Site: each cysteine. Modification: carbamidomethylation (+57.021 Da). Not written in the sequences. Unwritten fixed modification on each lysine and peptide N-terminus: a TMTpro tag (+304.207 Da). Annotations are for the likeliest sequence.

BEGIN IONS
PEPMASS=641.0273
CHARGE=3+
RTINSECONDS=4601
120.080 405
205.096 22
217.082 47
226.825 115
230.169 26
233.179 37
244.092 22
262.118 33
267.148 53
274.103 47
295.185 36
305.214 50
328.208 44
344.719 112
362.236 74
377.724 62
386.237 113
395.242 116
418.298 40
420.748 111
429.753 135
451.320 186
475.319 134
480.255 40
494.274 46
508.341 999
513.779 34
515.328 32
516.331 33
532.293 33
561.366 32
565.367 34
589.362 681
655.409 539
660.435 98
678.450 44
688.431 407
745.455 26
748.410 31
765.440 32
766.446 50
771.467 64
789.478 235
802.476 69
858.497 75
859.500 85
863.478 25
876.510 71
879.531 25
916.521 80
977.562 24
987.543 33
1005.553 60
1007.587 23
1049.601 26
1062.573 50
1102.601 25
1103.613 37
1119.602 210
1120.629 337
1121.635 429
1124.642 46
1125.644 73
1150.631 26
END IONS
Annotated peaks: y_2 (508.34), b_3 (589.36), y_3 (655.41), b_4 (688.43), immonium F (120.08), b_5 (789.48), b_9 (1119.60), y_1 (451.32), b_2 (475.32), a_4 (660.44), y_5 (859.50), y_6 (916.52), b_6-H2O (858.50), b_1 (362.24), b_6 (876.51), y_4 (802.48), b_5-H2O (771.47), b_7 (1005.55), cleaved tag (305.21), b_8 (1062.57), int(SEG) (274.10), int(SE) (217.08), y_3²⁺ (328.21), b_7-H2O (987.54), int(GGF) (262.12), a_3 (561.37), a_7 (977.56), int(GF) (205.10), int(EGG) (244.09)
Proposed sequence: GLNVTSEGGFFGK 99%
Mods: only the fixed ones
Error: -0.1 ppm
Share of listed intensity explained: 66%
Bonds covered: 12 of 12
From protein: Chaperone protein DnaJ (dnaJ, Q6MNG0)
Species: Bdellovibrio bacteriovorus
Precursor neutral mass: 1920.060 Da
Residues the ladder does not order: none

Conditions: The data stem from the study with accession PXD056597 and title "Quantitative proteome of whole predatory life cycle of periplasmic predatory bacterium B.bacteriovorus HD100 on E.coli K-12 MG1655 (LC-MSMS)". In terms of species, the sample is from Bdellovibrio bacteriovorus HD100. Sample details: strain: HD100 and K-12 MG1655; material: cell pellet; genotype: wild type; medium: Ca/HEPES buffer. Digestion was done with trypsin. Tandem mass spectra were obtained on Orbitrap Fusion Lumos.